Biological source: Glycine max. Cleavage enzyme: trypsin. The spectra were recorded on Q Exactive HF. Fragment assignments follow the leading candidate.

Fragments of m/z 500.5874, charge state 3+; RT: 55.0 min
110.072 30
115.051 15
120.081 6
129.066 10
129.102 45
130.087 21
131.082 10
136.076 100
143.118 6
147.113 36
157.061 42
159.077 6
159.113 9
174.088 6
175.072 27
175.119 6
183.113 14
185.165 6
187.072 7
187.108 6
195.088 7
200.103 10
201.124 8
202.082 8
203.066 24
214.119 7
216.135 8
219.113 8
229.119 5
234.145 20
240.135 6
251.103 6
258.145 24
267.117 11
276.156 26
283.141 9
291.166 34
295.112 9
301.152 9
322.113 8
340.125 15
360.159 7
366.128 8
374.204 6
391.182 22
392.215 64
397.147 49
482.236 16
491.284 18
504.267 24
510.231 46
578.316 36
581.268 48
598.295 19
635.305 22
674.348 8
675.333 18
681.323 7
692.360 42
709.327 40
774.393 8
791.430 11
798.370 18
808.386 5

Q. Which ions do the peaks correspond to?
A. 392.22 (y4) | 397.15 (b4) | 581.27 (b6) | 510.23 (b5) | 129.10 (y1-18) | 692.36 (y7) | 709.33 (b7) | 147.11 (y1) | 578.32 (y6) | 291.17 (y3) | 110.07 (immonium H) | 175.07 (a2) | 203.07 (b2) | 258.15 (int. VTG) | 130.09 (y1-17) | 234.15 (y2) | 491.28 (y5) | 675.33 (y7-17) | 482.24 (a5) | 340.13 (b3) | 183.11 (int. VT-18) | 791.43 (y8) | 200.10 (int. AQ) | 131.08 (int. TG-28) | 159.11 (int. SV-28) | 283.14 (int. VNS-18) | 301.15 (int. VNS) | 322.11 (b3-18) | 202.08 (int. NS) | 674.35 (y7-18) | 216.14 (y2-18) | 774.39 (y8-17) | 201.12 (int. VT) | 214.12 (int. VN) | 195.09 (int. HG) | 374.20 (y4-18) | 159.08 (int. TG) | 240.14 (int. VTG-18) | 187.11 (int. SV) | 174.09 (int. NS-28)

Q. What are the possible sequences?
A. DSHGIAQVNSVTGSK
Match confidence: 99%
Likely also present: SDYMIDEK, 2+, precursor 500.72. Ions: 276.16 (y2) | 366.13 (b3) | 391.18 (y3) | 504.27 (y4) | 635.31 (y5) | 798.37 (y6)